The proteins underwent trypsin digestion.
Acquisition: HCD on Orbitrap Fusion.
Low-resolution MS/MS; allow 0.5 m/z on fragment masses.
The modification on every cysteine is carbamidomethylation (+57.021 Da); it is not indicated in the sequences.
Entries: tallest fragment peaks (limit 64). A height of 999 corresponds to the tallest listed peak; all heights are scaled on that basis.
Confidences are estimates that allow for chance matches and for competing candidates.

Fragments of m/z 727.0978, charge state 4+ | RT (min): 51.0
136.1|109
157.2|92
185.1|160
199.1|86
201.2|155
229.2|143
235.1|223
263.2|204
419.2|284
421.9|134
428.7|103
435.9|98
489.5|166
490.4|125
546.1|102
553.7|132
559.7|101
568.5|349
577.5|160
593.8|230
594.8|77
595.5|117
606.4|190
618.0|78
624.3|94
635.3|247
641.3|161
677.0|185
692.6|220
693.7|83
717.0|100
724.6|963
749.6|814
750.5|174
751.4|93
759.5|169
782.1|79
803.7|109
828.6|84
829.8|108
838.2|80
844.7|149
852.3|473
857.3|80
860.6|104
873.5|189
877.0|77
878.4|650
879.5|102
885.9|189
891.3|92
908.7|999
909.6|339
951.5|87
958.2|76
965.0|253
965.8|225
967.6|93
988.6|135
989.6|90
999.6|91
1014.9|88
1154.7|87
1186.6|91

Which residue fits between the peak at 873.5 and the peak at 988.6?
The gap equals 115.1 and corresponds to aspartate (D), which has a residue mass of 115.0.

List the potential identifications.
1) LADCQERDPSKCELLLVEGDSAGGSAK, probability 99%

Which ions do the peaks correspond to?
908.7 b15^2
724.6 y21-H2O^3
749.6 y9
878.4 y10
852.3 b14^2
568.5 b14^3
419.2 y5
965.0 b16^2
692.6 y8
606.4 b15^3
873.5 b7
677.0 b17^3
750.5 y9+i
489.5 y11^2
577.5 y7
185.1 b2
988.6 b8
803.7 y16^2
546.1 y12^2
879.5 y10+i
157.2 a2
989.6 b8+i
1014.9 b17^2
1154.7 b10-H2O
693.7 y8+i

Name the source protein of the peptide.
DNA gyrase subunit B (gyrB, A0A2N9ARK0), residues 419 to 445.